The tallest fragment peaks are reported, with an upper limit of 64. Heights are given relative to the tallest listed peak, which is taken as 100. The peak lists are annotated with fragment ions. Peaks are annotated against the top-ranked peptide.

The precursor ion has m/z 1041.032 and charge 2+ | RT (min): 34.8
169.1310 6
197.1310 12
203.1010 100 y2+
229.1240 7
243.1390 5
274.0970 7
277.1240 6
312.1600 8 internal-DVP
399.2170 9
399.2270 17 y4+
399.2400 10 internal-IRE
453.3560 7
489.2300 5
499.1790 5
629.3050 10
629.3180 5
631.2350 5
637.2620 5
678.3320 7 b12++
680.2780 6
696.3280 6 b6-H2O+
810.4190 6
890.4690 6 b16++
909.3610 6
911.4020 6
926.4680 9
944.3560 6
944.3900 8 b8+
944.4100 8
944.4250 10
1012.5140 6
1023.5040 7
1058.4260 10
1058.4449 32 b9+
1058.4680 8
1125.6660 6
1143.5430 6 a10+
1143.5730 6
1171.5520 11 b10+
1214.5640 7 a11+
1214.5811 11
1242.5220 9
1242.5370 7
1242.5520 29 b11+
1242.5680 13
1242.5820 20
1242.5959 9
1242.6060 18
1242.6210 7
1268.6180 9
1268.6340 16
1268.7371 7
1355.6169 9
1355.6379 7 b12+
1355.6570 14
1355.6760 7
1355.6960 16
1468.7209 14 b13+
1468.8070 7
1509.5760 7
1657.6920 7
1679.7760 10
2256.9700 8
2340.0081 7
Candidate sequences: {"EADIREDDNIAIIDVPVPS": "confident, 99%"}
Mods: none
Molecular formula: C89H145N23O34
Explained intensity: 39%
Backbone bonds with an ion: 9 of 18
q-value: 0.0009
From protein: Integral membrane protein 2A (ITM2A, O43736)
Organism: Homo sapiens
Order taken from the database: E1-D8, D14-V15, P18-S19

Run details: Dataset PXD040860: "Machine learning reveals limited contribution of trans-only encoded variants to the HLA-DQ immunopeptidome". Organism: Homo sapiens. Sample conditions: run type: fraction series; strain: IHW09063; material: HLA-homozygous B lymphoblastoid cells; medium: RPMI with 15% fetal bovine serum and sodium pyruvate; extract: HLA-DQ-bound peptides (SPVL3 antibody affinity eluate); fraction: RP-HPLC fraction 23. A protease was not used on the sample before the peptides were measured. The peptides were measured on TripleTOF 5600.